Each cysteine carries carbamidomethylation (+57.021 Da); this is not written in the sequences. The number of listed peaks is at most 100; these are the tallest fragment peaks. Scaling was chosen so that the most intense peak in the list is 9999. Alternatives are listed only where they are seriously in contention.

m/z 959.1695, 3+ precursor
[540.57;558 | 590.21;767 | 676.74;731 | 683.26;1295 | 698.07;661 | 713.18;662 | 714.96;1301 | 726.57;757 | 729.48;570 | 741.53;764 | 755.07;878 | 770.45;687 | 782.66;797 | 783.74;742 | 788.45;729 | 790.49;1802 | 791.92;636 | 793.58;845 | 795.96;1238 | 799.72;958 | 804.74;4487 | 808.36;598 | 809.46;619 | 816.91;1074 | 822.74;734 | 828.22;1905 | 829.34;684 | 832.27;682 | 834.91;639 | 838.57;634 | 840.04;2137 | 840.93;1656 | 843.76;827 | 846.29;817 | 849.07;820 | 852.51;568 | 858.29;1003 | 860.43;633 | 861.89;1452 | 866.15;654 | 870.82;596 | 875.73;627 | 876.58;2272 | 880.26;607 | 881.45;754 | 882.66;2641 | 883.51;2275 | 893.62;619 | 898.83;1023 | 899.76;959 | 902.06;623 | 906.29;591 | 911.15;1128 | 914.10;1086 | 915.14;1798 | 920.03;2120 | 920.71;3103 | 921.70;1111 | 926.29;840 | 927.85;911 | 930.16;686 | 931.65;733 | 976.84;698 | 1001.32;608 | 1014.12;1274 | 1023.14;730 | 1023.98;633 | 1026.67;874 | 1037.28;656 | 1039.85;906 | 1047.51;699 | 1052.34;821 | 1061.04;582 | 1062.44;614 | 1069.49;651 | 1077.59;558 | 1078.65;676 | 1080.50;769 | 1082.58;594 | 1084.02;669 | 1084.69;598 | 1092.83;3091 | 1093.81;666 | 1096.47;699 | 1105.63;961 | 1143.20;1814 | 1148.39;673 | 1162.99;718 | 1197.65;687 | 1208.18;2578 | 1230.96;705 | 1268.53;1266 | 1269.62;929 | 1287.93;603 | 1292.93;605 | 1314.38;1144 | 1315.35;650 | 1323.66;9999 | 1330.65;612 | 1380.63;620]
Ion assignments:
793.58	y7+
1197.65	y11+
1268.53	y12+ +A
808.36	b7+
755.07	b15++
804.74	b16++ +V
840.04	b17++ +A
1092.83	b22++
1143.20	b23++ +T
1323.66	b26++ +ECA
790.49	b7-H2O+
1314.38	b26-H2O++
882.66	b26+++ or y26-H2O+++
1269.62	y12+ M+1
Peptide matches:
* DPLKVVRTGLVDASGVASLM(+15.99)GTTECAIV | very high, 99%
Backbone bonds with an ion: 8 of 27 | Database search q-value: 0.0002 | Protein's organism: Schizosaccharomyces pombe | Precursor neutral mass: 2874.487 Da | Order not fixed by the main ion series: D1-R7, T8-G15, S18-G21, E24-A26, I27-V28

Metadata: This one is from Schizosaccharomyces pombe OY26. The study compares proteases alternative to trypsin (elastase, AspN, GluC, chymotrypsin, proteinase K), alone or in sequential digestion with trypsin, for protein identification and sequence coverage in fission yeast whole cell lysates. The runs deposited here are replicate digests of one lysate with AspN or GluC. Recorded for this sample: strain: oy26; material: whole cell lysate; extract: in-gel digest with AspN. Proteins were cut into peptides with Asp-N. Run on LTQ Orbitrap Elite, fragmented with CID. Fragment m/z values are accurate only to about 0.5.